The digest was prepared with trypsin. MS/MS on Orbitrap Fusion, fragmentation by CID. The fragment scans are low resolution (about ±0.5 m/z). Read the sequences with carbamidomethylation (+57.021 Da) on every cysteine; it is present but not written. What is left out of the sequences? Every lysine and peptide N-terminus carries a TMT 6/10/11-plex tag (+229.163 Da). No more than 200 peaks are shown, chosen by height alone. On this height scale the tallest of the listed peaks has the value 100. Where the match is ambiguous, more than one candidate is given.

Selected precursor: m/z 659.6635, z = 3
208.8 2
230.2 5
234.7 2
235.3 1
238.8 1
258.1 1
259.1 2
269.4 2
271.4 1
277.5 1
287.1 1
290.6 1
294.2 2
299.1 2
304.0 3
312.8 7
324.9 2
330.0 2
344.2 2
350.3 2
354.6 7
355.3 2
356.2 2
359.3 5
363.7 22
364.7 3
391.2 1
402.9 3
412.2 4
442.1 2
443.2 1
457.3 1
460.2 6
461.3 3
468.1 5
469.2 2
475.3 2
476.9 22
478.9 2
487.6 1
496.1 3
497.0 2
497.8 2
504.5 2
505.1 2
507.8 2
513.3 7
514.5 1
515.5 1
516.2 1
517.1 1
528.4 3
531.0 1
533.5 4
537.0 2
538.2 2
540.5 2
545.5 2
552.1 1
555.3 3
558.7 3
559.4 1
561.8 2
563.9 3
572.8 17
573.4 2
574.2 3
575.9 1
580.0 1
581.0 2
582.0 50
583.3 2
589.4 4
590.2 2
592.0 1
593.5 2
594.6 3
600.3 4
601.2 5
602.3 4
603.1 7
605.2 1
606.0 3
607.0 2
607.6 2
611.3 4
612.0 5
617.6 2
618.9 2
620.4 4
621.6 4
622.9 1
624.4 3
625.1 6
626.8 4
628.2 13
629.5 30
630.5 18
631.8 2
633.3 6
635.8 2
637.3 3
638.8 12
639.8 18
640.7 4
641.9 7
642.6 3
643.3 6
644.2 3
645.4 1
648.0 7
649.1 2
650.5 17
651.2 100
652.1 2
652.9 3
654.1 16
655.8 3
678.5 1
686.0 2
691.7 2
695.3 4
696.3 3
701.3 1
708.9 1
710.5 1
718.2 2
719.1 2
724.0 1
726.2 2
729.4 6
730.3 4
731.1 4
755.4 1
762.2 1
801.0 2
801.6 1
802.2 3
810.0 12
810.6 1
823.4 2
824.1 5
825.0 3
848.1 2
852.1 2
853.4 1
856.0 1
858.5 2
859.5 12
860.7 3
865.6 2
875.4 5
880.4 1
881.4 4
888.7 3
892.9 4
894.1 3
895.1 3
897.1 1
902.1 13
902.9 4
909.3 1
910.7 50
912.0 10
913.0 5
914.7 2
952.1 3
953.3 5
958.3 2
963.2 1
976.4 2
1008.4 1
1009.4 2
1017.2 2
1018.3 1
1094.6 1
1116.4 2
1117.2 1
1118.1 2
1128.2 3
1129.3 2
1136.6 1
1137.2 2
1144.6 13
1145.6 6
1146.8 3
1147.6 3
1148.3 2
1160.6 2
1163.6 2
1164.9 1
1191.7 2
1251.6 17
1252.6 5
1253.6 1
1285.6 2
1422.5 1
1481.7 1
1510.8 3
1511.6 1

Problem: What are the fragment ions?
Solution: [(363.7, "y(5)++"), (513.3, "y(8)++"), (641.9, "y(10)++"), (810.0, "y(13)++"), (359.3, "b(1)"), (496.1, "b(2)"), (624.4, "b(3)"), (695.3, "b(4)"), (476.9, "b(6)++"), (1251.6, "b(9)"), (902.1, "b(13)++"), (696.3, "b(4) isotope"), (1252.6, "b(9) isotope")]

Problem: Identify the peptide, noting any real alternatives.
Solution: EHQAQELADEEHRR 99%

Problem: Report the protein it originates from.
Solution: Uncharacterized protein (PAPYR_6618, A0ABQ8UHY6), residues 340 to 353.